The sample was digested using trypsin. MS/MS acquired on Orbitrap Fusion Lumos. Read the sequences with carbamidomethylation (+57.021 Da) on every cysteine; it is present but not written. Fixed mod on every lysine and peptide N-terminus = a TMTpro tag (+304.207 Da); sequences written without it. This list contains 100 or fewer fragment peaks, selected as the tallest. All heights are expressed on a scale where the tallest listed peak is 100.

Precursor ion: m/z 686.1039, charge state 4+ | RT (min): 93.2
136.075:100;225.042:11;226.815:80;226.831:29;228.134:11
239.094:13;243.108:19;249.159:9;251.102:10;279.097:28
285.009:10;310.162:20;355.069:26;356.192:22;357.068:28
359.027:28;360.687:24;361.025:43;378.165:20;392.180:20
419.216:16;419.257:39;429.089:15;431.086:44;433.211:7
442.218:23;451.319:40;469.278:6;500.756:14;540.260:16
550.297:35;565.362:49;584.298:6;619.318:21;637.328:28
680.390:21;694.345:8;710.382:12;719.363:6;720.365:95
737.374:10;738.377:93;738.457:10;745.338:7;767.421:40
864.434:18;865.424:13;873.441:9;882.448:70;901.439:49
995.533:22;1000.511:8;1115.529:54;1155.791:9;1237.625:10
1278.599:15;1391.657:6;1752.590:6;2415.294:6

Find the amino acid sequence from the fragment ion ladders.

The precursor at m/z 686.1039, charge 4+, has a neutral mass of 2740.386 Da.

y series, read from the C-terminus, beginning at water plus a proton (19.018):
y1 451.319: +432.301 = K(+304.21)
y2 565.362: +114.043 = N
y3 680.390: +115.028 = D
y4 767.421: +87.031 = S
y5 882.448: +115.027 = D
y6 995.533: +113.085 = L/I
y8 1237.625: +242.092 = a gap that fits N + Q (order open)
From the final y ion to the full peptide (MH+): 1503.77 = an open gap

b series read N-terminus first; origin at a proton (1.007):
b1 419.257: +418.250 = N with the terminal +304.21
b2 550.297: +131.040 = M
b3 637.328: +87.031 = S
b4 738.377: +101.049 = T
b5 901.439: +163.062 = Y
b6 1000.511: +99.072 = V
b7 1115.529: +115.018 = D
b8 1278.599: +163.070 = Y

The complement of y 1237.625 lies 226.18 from b 1278.599: perhaps L/I + L/I

Sequence with mass gaps: NMSTYVDY[226.18 Da][242.092 Da]LDSDNK. Mass does not tell L from I, so L stands for either.

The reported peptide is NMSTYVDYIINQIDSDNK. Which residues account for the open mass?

Gap 226.18 -> II (226.168)
Gap 242.092 -> NQ (242.102)
Calculated mass 2740.387 Da; observed 2740.386 Da.

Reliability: 0.99
Fragment ions:
m/z 136.075: immonium Y
m/z 228.134: int IN
m/z 243.108: int NQ
m/z 251.102: int DY-CO
m/z 279.097: int DY
m/z 356.192: int INQ
m/z 378.165: int YVD
m/z 392.180: int DYI
m/z 419.257: b1
m/z 433.211: y5-NH3²⁺
m/z 451.319: y1
m/z 469.278: int IINQ
m/z 550.297: b2
m/z 565.362: y2
m/z 619.318: y8²⁺
m/z 637.328: b3
m/z 680.390: y3
m/z 710.382: a4
m/z 720.365: b4-H2O
m/z 738.377: b4
m/z 767.421: y4
m/z 864.434: y5-H2O
m/z 865.424: y5-NH3
m/z 873.441: a5
m/z 882.448: y5
m/z 901.439: b5
m/z 995.533: y6
m/z 1000.511: b6
m/z 1115.529: b7
m/z 1237.625: y8
m/z 1278.599: b8